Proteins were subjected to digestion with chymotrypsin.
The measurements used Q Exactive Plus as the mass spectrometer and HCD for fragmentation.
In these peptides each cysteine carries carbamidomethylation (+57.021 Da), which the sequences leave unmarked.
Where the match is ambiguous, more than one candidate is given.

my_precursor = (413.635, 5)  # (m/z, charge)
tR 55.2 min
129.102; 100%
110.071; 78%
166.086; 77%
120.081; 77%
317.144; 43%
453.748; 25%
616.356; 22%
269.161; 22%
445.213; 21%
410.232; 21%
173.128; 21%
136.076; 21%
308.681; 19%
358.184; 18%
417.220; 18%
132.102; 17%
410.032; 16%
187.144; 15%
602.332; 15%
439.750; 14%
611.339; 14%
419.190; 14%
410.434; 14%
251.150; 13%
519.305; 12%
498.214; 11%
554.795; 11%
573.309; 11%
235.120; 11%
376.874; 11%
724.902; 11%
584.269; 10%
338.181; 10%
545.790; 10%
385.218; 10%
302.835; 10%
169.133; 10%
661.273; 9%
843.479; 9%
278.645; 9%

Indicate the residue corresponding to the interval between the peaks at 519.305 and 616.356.
A difference of 97.051 is observed; it matches proline (P), residue mass 97.053.

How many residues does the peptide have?
18 residues in total.

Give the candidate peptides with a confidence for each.
SRNSKPVHTTILNPHIHL - 0.99

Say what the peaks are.
y1 at 132.102, y2 at 269.161, y4 at 519.305, y5 at 616.356, y5(2+) at 308.681, y7 at 843.479, b3 at 358.184, b4 at 445.213, b5 at 573.309, b7(2+) at 385.218, b8(2+) at 453.748, b8(3+) at 302.835, b10(2+) at 554.795, b11(2+) at 611.339, b13(2+) at 724.902, y2-H2O at 251.150, b5-NH3(2+) at 278.645, b10-H2O(2+) at 545.790, b11-H2O(2+) at 602.332, a4 at 417.220, p-H2O(5+) at 410.032, p-NH3(5+) at 410.232, internal PH at 235.120, internal VHT at 338.181, immonium H at 110.071, p-NH3(5+)+i at 410.434

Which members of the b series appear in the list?
b3, b4, b5, b7, b8, b10, b11 and b13.

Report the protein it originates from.
Calcium/calmodulin-dependent protein kinase type II subunit alpha (CAMK2A, Q9UQM7), residues 404 to 421.